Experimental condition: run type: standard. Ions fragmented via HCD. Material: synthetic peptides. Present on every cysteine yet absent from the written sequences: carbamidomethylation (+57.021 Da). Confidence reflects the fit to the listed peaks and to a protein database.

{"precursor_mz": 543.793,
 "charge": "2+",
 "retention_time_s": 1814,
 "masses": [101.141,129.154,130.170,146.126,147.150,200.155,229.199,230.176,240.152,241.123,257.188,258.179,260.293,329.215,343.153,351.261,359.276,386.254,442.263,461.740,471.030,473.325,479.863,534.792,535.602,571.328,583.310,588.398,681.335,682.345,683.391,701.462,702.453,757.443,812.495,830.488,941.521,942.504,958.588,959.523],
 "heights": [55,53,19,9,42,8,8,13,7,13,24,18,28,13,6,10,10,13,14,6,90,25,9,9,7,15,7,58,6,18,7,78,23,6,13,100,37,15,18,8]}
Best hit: GAQELDNVIK, 0.60 or something else, 0.40
Annotated peaks: {"parent-H2O(2+)": 534.792}